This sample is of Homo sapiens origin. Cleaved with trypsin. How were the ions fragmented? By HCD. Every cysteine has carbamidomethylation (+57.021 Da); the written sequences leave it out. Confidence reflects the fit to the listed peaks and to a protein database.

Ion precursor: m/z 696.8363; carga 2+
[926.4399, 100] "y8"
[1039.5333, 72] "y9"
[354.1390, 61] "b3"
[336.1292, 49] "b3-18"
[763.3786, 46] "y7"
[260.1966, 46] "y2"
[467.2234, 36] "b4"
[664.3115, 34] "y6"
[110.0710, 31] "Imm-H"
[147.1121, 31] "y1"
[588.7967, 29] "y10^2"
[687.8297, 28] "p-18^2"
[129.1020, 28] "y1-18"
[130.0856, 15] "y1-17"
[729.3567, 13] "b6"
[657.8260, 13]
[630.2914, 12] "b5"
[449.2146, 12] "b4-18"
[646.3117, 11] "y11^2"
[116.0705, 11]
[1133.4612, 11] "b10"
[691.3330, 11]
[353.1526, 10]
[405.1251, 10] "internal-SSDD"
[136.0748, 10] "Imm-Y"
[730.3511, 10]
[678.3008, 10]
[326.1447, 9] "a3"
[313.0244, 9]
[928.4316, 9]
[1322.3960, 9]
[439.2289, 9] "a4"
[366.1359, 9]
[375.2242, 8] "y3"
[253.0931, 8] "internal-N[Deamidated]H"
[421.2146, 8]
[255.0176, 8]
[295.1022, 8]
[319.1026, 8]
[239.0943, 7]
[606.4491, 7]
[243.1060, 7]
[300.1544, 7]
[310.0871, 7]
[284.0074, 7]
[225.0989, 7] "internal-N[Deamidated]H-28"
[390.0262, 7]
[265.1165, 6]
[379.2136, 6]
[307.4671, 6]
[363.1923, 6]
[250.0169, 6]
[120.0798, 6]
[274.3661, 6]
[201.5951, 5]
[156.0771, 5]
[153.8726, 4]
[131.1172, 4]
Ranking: {"TN[Deamidated]HIYVSSDDIK": 0.99}
Cleavages seen: 9 of 11; Precursor neutral mass: 1391.658 Da; Order not shown by the fragments: S7-D9